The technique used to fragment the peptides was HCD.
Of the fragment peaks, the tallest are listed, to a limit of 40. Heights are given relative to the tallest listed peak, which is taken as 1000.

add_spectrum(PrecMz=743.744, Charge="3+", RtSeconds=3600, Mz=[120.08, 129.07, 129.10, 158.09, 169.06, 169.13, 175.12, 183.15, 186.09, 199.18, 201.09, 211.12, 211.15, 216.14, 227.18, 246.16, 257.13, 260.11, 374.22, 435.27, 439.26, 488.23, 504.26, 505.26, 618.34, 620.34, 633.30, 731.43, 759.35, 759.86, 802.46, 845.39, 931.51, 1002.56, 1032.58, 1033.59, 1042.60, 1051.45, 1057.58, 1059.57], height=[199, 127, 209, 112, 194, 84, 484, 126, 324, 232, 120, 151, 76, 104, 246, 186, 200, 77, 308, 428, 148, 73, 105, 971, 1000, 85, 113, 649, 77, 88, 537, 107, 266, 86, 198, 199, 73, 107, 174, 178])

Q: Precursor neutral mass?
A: Neutral mass: 2228.210 Da; formula: (m/z − 1.00728) × 3.

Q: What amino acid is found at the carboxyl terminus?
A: R (arginine).

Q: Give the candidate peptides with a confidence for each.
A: GQAFSKPILDLGAEALIMQAR (prob. 0.99)

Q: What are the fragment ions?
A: 618.34 [y5], 505.26 [y4], 731.43 [y6], 802.46 [y7], 175.12 [y1], 186.09 [b2], 374.22 [y3], 931.51 [y8], 227.18 [IL internal], 199.18 [IL-CO internal], 257.13 [b3], 120.08 [imm(F)], 169.06 [b2-NH3], 246.16 [y2], 1059.57 [y10], 1057.58 [b10], 439.26 [PILD internal], 129.07 [GA internal], 183.15 [PI-CO internal], 201.09 [AE internal], 158.09 [a2], 216.14 [SK internal], 260.11 [MQ internal], 211.15 [PI internal], 488.23 [y4-NH3]

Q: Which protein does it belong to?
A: Armadillo repeat-containing protein 6 (ARMC6, Q6NXE6), residues 445 to 465.